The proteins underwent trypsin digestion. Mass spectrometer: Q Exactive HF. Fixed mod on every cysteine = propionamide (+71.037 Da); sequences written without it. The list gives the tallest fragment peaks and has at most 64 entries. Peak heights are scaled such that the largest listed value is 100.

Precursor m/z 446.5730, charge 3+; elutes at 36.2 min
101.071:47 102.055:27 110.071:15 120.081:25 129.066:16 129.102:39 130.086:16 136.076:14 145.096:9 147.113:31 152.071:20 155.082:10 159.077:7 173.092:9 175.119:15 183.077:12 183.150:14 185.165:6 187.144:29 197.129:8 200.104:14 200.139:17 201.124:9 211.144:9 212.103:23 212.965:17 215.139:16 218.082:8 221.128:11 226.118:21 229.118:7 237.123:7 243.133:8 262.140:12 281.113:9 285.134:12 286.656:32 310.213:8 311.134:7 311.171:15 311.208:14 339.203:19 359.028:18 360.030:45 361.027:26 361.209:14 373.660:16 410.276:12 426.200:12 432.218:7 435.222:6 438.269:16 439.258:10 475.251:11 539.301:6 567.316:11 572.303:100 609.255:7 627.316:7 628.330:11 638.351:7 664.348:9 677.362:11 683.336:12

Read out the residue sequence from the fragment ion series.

The neutral mass calculated from the precursor m/z 446.5730 and charge 3+ is 1336.697 Da.

Take water plus a proton (19.018) as the start and read the y series from the C-terminus:
y1 147.113: +128.095 = K
y2 262.140: +115.027 = D
y3 361.209: +99.069 = V
y4 475.251: +114.042 = N
y5 572.303: +97.052 = P
Subtracting the last y ion from MH+: 765.40 = unidentified residues

From a start of one proton (1.007), the b ions read from the N-terminal end:
b ion 129.066: +128.059 = possibly Q, or A + G
b ion 226.118: +97.052 = P
b ion 339.203: +113.085 = L/I
b ion 438.269: +99.066 = V
b ion 567.316: +129.047 = E
b ion 638.351: +71.035 = A

Across the two ladders, b 638.351 to the complement of y 572.303: 128.06 = Q

So far the sequence reads (128.059 Da)PLVEAQPNVDK, with masses in place of the unread parts. Mass does not tell L from I, so L stands for either.

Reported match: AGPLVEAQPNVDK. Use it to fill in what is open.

128.059: AG, 128.059 by calculation
Its calculated mass is 1336.699 Da, and the precursor gives 1336.697.

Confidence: almost certain
Peak identities:
572.303 y5
101.071 a2
129.102 y1-H2O
286.656 y5++
147.113 y1
102.055 Imm-E
226.118 b3
339.203 b4
130.086 y1-NH3
129.066 b2
438.269 b5
311.171 int(PNV)
311.208 a4
361.209 y3
426.200 int(EAQP)
683.336 y6-NH3
262.140 y2
410.276 a5
475.251 y4
567.316 b6
439.258 int(PLVE)
310.213 int(PLV)
638.351 b7